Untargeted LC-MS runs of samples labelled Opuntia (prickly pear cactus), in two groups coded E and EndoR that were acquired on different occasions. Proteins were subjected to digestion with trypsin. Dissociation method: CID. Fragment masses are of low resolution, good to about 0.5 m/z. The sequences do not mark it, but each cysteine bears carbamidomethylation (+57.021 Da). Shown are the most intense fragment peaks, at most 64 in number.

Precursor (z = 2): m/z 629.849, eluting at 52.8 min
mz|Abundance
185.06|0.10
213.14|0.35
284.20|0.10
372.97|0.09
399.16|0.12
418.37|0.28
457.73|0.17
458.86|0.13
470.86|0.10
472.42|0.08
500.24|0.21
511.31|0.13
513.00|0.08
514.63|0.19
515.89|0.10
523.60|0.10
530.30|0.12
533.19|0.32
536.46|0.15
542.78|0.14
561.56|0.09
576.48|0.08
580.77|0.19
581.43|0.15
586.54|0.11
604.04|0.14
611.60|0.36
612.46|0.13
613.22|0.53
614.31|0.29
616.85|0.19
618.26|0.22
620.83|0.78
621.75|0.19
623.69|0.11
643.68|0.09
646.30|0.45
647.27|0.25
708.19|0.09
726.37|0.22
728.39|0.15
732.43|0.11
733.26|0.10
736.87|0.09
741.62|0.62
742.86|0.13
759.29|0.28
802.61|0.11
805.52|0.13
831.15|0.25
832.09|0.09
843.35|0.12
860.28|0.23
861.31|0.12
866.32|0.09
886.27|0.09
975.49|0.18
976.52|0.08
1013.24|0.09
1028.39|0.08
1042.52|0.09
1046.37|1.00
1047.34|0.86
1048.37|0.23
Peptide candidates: {"LVADTLLDEAAK": "confident"}
Modified residues: none
Molecular formula: C55H95N13O20
Matched intensity: 46%
Measured neutral mass: 1257.683 Da
Stretches of unproven order: L1-V2, E9-K12
What each peak is:
y10+ 1046.37
precursor-H2O++ 620.83
b6+ 613.22
y6+ 646.30
b2+ 213.14
y5+ 533.19
b6+ M+1 614.31
y7+ 759.29
y4+ 418.37
y6+ M+1 647.27
y8+ 860.28
b7+ 726.37
b5+ 500.24
y9+ 975.49
b4+ 399.16
y8-NH3+ 843.35
y8+ M+1 861.31
a2+ 185.06
b3+ 284.20
y9+ M+1 976.52